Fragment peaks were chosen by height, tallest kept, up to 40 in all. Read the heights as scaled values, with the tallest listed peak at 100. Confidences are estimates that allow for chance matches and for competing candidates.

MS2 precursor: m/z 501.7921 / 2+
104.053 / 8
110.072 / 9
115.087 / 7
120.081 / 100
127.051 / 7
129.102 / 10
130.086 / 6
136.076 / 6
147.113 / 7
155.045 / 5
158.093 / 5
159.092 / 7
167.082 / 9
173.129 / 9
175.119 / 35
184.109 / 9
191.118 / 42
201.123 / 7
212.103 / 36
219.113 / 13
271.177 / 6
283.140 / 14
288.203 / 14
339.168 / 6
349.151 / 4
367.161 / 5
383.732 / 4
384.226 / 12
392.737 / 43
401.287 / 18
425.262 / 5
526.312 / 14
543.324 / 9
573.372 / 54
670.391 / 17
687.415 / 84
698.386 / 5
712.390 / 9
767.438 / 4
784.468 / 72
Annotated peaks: 175.119 (y1), 288.203 (y2), 401.287 (y3), 573.372 (y5), 687.415 (y6), 784.468 (y7), 392.737 (y7^2), 219.113 (b2), 158.093 (y1-NH3), 271.177 (y2-NH3), 670.391 (y6-NH3), 767.438 (y7-NH3), 383.732 (y7-H2O^2), 384.226 (y7-NH3^2), 191.118 (a2), 184.109 (PN-CO internal), 212.103 (PN internal), 283.140 (APN internal), 120.081 (imm F)
Likeliest peptide: FAPNATILR
Confidence: 99%
Modified residues: none | Calculated mass: 1001.5658 Da | Cleavages seen: 6 of 8 | Stretches of unproven order: F1-A2, A5-T6

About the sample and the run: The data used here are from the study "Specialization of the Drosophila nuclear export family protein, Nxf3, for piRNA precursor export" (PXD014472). Sample origin: Drosophila melanogaster. The sample: strain: w1118; material: ovary; genotype: wild type (control); time: 3-5 days old; treatment: Nxf3 immunoprecipitation; extract: anti-Nxf3 immunoprecipitate, on-bead trypsin digest. Proteins were cut into peptides with trypsin. Instrument used: Q Exactive HF. Fragmentation used: HCD.